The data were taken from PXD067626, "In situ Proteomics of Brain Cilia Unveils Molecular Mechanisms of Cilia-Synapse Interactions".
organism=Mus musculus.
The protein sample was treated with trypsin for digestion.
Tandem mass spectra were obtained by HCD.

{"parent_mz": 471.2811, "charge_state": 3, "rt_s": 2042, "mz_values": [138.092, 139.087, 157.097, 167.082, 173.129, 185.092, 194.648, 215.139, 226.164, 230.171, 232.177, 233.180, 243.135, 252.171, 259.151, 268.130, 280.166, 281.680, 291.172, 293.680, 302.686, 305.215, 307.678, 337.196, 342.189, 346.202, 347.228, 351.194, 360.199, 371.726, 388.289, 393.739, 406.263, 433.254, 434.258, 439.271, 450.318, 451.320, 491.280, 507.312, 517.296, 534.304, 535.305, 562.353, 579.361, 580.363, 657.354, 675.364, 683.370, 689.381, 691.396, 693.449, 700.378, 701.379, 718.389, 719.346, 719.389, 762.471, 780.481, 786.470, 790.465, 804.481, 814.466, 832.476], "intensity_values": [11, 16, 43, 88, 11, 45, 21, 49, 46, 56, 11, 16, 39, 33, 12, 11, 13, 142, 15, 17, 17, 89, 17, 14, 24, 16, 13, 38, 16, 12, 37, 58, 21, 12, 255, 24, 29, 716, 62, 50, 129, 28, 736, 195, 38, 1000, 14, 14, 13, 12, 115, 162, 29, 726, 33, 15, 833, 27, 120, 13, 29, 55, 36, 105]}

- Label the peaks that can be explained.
  451.320 = y_1, 226.164 = y_1++, 580.363 = y_2, 693.449 = y_3, 347.228 = y_3++, 780.481 = y_4, 439.271 = y_5++, 434.258 = b_1, 535.305 = b_2, 719.389 = b_4, 832.476 = b_5, 562.353 = y_2-H2O, 281.680 = y_2-H2O++, 762.471 = y_4-H2O, 517.296 = b_2-H2O, 701.379 = b_4-H2O, 814.466 = b_5-H2O, 406.263 = a_1, 507.312 = a_2, 691.396 = a_4, 804.481 = a_5, 157.097 = internal PS-CO, 167.082 = internal PS-H2O, 185.092 = internal PS, 215.139 = internal IE-CO, 243.135 = internal IE, 305.215 = tag ion

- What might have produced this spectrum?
  #1 (+304.21)-ETPSIEK(+304.21), 99%

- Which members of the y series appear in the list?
  y1, y2, y3, y4 and y5.

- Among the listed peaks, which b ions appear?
  b1, b2, b4 and b5.